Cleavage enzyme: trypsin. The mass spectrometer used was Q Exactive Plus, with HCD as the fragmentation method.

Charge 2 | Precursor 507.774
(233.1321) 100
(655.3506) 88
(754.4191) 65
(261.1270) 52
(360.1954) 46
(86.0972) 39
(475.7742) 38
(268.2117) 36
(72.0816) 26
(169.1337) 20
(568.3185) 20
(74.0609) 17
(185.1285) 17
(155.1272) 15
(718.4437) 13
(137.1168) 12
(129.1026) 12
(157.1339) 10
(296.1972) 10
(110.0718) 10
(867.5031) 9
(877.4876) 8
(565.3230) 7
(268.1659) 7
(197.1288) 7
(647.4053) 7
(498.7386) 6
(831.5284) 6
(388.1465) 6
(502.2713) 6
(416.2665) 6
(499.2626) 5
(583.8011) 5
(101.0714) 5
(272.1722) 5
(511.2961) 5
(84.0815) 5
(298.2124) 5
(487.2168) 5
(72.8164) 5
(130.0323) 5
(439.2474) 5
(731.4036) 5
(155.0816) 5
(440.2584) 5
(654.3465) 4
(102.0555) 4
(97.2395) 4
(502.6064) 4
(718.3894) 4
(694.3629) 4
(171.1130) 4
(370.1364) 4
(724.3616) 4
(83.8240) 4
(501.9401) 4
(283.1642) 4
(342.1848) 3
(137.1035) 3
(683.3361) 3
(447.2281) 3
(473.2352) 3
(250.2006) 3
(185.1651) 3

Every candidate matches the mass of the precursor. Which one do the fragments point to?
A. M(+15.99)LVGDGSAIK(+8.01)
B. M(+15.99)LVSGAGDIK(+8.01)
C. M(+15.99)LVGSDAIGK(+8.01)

Answer: B (M(+15.99)LVSGAGDIK(+8.01)).

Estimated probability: 0.99
Assignments: 155.1272 = y1 +K(+8.01) | 268.2117 = y2 +I | 440.2584 = y4 +GD | 511.2961 = y5 +A | 568.3185 = y6 +G | 655.3506 = y7 +S | 754.4191 = y8 +V | 867.5031 = y9 +L | 261.1270 = b2 +M(+15.99)L | 360.1954 = b3 +V | 447.2281 = b4 +S | 137.1168 = y1-H2O | 250.2006 = y2-H2O | 197.1288 = b2-CH4SO | 296.1972 = b3-CH4SO | 342.1848 = b3-H2O | 683.3361 = b8-CH4SO | 233.1321 = a2 | 475.7742 = precursor-CH4SO 2+ | 499.2626 = precursor-NH3 2+ | 72.0816 = immonium V | 86.0972 = immonium L/I